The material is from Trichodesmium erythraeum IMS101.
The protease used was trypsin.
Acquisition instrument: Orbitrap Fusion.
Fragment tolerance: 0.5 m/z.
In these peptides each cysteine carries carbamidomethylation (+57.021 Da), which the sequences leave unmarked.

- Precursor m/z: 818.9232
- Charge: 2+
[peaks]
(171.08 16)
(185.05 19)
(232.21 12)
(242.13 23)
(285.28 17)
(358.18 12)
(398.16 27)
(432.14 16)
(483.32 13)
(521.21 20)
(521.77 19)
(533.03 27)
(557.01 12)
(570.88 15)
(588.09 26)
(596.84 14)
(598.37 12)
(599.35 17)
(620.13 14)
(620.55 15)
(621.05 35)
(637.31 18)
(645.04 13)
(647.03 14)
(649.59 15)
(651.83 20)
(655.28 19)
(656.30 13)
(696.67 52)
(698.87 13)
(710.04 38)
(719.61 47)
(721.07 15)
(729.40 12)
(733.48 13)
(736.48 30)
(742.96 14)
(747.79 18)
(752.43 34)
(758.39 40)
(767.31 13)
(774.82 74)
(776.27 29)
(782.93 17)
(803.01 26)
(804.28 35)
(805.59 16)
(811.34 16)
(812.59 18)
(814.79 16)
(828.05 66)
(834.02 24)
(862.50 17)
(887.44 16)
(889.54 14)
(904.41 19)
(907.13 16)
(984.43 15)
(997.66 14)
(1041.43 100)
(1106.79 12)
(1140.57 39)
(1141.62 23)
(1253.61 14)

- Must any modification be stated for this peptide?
  The answer is no.

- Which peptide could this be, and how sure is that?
  AAVAALVHQQTDAEGR, probability 99%

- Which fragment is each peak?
  232.21 (y2); 432.14 (y4); 776.27 (y7); 904.41 (y8); 1041.43 (y9); 521.21 (y9^2+); 1140.57 (y10); 570.88 (y10^2+); 1253.61 (y11); 242.13 (b3); 733.48 (b8); 1141.62 (y10 isotope)

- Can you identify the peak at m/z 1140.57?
  That's y10 at m/z 1140.57, in other words the last 10 residues (VHQQTDAEGR), charge 1+.

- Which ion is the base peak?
  The peak at m/z 1041.43 is assigned to y9, which represents the last 9 residues (HQQTDAEGR), charge 1+.

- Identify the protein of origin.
  magnesium chelatase (Tery_3224, Q10ZI2), residues 835 to 850.

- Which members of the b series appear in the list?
  b3 and b8.